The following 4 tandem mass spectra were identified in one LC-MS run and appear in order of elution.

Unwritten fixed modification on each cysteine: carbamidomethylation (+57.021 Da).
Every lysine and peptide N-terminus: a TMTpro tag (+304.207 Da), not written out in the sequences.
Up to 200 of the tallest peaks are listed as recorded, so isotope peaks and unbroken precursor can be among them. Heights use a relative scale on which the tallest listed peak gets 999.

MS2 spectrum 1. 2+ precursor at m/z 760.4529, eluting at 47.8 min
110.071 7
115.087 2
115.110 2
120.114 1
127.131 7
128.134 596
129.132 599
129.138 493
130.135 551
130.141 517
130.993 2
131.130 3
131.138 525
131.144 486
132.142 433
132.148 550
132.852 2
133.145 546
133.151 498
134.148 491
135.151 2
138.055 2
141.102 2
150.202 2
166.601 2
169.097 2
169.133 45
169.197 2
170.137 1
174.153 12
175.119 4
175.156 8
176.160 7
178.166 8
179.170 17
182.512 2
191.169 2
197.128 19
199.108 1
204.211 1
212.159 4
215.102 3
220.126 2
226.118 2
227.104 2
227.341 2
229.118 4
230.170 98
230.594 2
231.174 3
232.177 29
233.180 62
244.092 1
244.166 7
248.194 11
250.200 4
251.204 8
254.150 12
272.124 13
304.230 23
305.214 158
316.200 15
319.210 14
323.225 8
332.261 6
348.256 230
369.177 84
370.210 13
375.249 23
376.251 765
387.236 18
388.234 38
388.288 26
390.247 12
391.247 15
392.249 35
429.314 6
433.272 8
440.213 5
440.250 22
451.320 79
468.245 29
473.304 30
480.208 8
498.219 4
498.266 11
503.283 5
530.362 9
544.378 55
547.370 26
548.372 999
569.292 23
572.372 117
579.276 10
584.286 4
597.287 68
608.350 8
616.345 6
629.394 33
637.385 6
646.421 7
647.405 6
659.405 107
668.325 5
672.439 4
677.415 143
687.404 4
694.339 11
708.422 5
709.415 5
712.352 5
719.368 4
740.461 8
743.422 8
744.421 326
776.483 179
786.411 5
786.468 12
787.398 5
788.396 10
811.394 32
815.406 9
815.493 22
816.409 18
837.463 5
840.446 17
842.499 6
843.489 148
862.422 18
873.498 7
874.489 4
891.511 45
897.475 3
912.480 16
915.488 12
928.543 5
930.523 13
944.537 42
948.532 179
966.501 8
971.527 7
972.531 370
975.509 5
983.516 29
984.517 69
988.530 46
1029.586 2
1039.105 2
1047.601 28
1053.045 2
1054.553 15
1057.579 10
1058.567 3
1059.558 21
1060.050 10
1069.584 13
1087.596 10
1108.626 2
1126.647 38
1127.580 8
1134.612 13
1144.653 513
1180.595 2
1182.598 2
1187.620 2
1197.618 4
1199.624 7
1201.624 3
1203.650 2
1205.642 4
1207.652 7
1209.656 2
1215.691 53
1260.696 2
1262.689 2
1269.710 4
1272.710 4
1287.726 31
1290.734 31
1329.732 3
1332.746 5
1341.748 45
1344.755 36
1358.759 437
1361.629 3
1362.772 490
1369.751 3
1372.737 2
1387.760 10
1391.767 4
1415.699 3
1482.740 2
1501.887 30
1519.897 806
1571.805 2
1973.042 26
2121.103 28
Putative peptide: APVGDVEPK
Probability correct: 99%
Assignments: 127.131 = reporter ion, 128.134 = reporter ion, 129.132 = reporter ion, 129.138 = reporter ion, 130.135 = reporter ion, 130.141 = reporter ion, 131.138 = reporter ion, 131.144 = reporter ion, 132.142 = reporter ion, 132.148 = reporter ion, 133.145 = reporter ion, 133.151 = reporter ion, 134.148 = reporter ion, 135.151 = reporter ion, 169.133 = int. PV-CO, 170.137 = int. PV-CO iso1, 197.128 = int. PV, 199.108 = int. EP-CO, 215.102 = int. DV, 227.104 = int. EP, 229.118 = int. VE, 254.150 = int. PVG, 272.124 = int. VGD, 305.214 = intact tag, 348.256 = a1, 369.177 = int. PVGD, 376.251 = b1, 451.320 = y1, 468.245 = int. PVGDV, 473.304 = b2, 530.362 = y2-H2O, 544.378 = a3, 548.372 = y2, 572.372 = b3, 597.287 = int. PVGDVE, 629.394 = b4, 659.405 = y3-H2O, 677.415 = y3, 744.421 = b5, 776.483 = y4, 815.493 = a6, 843.489 = b6, 873.498 = y5-H2O, 874.489 = y5-NH3, 891.511 = y5, 930.523 = y6-H2O, 944.537 = a7, 948.532 = y6, 972.531 = b7, 1029.586 = y7-H2O, 1047.601 = y7, 1069.584 = b8, 1126.647 = y8-H2O, 1144.653 = y8, 1519.897 = precursor

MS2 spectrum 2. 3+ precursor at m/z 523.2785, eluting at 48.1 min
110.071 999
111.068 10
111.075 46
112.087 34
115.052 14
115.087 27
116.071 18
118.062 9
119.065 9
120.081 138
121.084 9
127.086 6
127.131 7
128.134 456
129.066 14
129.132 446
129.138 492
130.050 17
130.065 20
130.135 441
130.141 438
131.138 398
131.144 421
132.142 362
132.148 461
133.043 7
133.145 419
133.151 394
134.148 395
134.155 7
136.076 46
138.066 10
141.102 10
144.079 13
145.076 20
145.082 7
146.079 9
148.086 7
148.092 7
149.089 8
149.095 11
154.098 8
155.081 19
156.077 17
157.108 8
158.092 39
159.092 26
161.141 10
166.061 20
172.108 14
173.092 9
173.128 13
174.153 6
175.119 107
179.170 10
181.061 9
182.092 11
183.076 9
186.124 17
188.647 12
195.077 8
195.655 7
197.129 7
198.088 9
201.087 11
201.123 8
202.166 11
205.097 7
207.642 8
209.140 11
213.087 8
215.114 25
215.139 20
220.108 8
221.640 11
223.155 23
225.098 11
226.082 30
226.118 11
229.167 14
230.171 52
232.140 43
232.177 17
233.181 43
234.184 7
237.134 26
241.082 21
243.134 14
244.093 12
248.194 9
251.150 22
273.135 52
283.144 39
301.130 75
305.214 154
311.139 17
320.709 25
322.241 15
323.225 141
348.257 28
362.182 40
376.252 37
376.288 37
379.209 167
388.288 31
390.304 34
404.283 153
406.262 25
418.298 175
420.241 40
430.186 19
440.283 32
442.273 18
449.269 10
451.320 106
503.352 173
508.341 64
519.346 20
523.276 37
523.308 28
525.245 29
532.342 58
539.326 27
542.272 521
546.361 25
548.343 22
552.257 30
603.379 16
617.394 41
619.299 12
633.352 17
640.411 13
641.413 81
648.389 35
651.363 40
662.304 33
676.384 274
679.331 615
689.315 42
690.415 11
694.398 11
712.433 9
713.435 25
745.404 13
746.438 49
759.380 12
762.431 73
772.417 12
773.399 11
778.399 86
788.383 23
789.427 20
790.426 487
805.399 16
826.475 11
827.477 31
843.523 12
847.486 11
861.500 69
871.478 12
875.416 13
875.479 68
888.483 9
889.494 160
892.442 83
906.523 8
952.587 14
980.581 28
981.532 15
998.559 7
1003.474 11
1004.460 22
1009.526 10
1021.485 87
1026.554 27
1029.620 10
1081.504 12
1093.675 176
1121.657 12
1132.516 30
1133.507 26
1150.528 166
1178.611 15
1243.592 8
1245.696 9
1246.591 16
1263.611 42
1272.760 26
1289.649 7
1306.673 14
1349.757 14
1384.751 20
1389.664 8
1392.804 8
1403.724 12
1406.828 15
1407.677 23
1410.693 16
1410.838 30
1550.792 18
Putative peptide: LEENVHYFGR
Probability correct: 99%
Assignments: 110.071 = imm(H), 111.075 = imm(H) iso1, 112.087 = imm(R-NH3), 120.081 = imm(F), 121.084 = imm(F) iso1, 127.131 = reporter ion, 128.134 = reporter ion, 129.132 = reporter ion, 129.138 = reporter ion, 130.135 = reporter ion, 130.141 = reporter ion, 131.138 = reporter ion, 131.144 = reporter ion, 132.142 = reporter ion, 132.148 = reporter ion, 133.145 = reporter ion, 133.151 = reporter ion, 134.148 = reporter ion, 134.155 = reporter ion, 136.076 = imm(Y), 157.108 = y1-H2O, 158.092 = y1-NH3, 175.119 = y1, 205.097 = int. FG, 209.140 = int. VH-CO, 215.114 = y2-NH3, 226.082 = int. EN-H2O, 232.140 = y2, 237.134 = int. VH, 244.093 = int. EN, 273.135 = int. HY-CO, 283.144 = int. YF-CO, 301.130 = int. HY, 305.214 = intact tag, 311.139 = int. YF, 362.182 = y3-NH3, 379.209 = y3, 390.304 = a1, 418.298 = b1, 519.346 = a2, 523.276 = precursor³⁺, 525.245 = y4-NH3, 542.272 = y4, 648.389 = a3, 662.304 = y5-NH3, 676.384 = b3, 679.331 = y5, 762.431 = a4, 772.417 = b4-H2O, 773.399 = b4-NH3, 778.399 = y6, 790.426 = b4, 861.500 = a5, 871.478 = b5-H2O, 875.416 = y7-NH3, 889.494 = b5, 892.442 = y7, 998.559 = a6, 1003.474 = y8-H2O, 1004.460 = y8-NH3, 1009.526 = b6-NH3, 1021.485 = y8, 1026.554 = b6, 1132.516 = y9-H2O, 1150.528 = y9

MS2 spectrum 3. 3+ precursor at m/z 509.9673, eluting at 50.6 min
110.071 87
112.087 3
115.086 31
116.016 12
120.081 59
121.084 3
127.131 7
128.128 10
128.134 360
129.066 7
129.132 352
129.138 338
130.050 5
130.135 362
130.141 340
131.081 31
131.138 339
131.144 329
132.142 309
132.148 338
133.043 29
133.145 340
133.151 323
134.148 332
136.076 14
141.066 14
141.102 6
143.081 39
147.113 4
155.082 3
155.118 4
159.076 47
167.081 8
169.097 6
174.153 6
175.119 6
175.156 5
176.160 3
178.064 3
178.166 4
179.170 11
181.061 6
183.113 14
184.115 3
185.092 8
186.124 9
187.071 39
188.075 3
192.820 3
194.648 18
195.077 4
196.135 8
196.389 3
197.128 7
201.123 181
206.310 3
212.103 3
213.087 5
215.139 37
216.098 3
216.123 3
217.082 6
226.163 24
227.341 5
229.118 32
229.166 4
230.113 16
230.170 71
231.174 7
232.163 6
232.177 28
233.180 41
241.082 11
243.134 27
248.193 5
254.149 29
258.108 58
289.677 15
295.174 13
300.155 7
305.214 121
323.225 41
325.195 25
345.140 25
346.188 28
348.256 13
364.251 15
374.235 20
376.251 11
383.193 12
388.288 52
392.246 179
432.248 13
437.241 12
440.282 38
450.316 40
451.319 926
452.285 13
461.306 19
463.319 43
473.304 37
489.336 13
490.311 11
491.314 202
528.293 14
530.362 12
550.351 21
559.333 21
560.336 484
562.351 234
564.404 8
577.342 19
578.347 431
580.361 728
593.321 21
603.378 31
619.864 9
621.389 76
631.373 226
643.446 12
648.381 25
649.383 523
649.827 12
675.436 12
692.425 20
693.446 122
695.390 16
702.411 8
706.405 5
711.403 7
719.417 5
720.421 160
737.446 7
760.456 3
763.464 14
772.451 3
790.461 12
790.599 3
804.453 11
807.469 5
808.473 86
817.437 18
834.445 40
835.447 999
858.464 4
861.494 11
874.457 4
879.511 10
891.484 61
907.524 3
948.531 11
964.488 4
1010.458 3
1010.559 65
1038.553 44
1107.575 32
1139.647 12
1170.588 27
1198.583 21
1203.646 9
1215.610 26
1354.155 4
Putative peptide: SVSAADLEK
Probability correct: 99%
Assignments: 115.086 = int. AA-CO, 127.131 = reporter ion, 128.128 = reporter ion, 128.134 = reporter ion, 129.132 = reporter ion, 129.138 = reporter ion, 130.135 = reporter ion, 130.141 = reporter ion, 131.081 = int. SA-CO, 131.138 = reporter ion, 131.144 = reporter ion, 132.142 = reporter ion, 132.148 = reporter ion, 133.145 = reporter ion, 133.151 = reporter ion, 134.148 = reporter ion, 141.066 = int. SA-H2O, 143.081 = int. AA, 159.076 = int. SA, 187.071 = int. AD, 188.075 = int. AD iso1, 201.123 = int. DL-CO, 212.103 = int. SAA-H2O, 215.139 = int. LE-CO, 226.163 = y1²⁺, 229.118 = int. DL, 230.113 = int. SAA, 243.134 = int. LE, 258.108 = int. AAD, 300.155 = int. ADL, 305.214 = intact tag, 345.140 = int. SAAD, 364.251 = a1, 392.246 = b1, 451.319 = y1, 463.319 = a2, 473.304 = b2-H2O, 491.314 = b2, 550.351 = a3, 560.336 = b3-H2O, 562.351 = y2-H2O, 578.347 = b3, 580.361 = y2, 621.389 = a4, 631.373 = b4-H2O, 649.383 = b4, 675.436 = y3-H2O, 692.425 = a5, 693.446 = y3, 702.411 = b5-H2O, 720.421 = b5, 790.461 = y4-H2O, 808.473 = y4, 817.437 = b6-H2O, 835.447 = b6, 861.494 = y5-H2O, 879.511 = y5, 948.531 = b7

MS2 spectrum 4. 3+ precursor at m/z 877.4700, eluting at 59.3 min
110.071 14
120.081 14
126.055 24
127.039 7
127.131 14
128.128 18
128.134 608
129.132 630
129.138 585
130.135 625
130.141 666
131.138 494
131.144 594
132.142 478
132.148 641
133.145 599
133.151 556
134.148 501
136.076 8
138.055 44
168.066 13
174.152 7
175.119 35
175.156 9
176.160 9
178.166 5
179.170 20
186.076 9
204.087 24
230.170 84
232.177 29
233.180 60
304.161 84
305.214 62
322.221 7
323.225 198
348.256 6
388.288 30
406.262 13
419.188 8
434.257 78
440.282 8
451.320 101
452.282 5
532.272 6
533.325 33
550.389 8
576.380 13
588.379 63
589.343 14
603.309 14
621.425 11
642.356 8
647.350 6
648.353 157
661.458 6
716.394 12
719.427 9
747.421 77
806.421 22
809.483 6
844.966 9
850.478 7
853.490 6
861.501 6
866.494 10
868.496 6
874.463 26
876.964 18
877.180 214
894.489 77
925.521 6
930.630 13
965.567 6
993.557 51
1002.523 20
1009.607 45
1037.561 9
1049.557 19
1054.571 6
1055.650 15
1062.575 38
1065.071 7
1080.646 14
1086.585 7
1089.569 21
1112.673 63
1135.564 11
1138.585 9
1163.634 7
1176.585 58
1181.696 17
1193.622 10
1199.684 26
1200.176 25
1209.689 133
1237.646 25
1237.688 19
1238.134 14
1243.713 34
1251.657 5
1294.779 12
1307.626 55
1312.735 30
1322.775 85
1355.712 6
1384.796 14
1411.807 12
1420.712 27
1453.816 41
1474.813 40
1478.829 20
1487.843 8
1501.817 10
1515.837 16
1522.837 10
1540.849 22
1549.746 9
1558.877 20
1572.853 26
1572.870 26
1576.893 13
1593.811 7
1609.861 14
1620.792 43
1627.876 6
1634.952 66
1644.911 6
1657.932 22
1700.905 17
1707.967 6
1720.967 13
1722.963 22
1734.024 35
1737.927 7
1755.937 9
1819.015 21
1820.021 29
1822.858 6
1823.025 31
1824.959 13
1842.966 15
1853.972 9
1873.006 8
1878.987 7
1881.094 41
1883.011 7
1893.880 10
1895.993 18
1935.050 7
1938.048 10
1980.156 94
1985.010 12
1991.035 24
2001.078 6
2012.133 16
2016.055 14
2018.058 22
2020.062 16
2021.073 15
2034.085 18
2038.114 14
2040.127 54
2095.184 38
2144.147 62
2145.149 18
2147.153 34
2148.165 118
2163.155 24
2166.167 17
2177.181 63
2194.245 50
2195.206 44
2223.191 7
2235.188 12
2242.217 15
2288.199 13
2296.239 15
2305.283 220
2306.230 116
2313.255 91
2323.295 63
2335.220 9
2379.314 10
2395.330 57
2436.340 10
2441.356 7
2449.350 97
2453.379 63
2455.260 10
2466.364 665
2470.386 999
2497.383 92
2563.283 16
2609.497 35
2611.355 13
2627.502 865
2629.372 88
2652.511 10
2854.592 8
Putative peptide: KASDAEIMSSQSALALDER
Probability correct: 90%
Assignments: 127.131 = reporter ion, 128.128 = reporter ion, 128.134 = reporter ion, 129.132 = reporter ion, 129.138 = reporter ion, 130.135 = reporter ion, 130.141 = reporter ion, 131.138 = reporter ion, 131.144 = reporter ion, 132.142 = reporter ion, 132.148 = reporter ion, 133.145 = reporter ion, 133.151 = reporter ion, 134.148 = reporter ion, 175.119 = y1, 304.161 = y2, 305.214 = intact tag, 419.188 = y3, 532.272 = y4, 603.309 = y5, 716.394 = y6, 874.463 = y8, 1002.523 = y9, 1176.585 = y11, 1307.626 = y12, 1420.712 = y13, 1549.746 = y14, 1620.792 = y15, 1822.858 = y17, 1893.880 = y18, 2195.206 = b16-NH3

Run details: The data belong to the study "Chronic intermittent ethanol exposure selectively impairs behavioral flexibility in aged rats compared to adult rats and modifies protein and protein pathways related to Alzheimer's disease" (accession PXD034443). Organism of origin: Rattus norvegicus. Experimental condition: material: hippocampus; time: aged (70 weeks old at start); tmt mix: ethanol gavage and water gavage rats; fraction: 22. The protein sample was treated with trypsin for digestion. Instrument used: Q Exactive HF.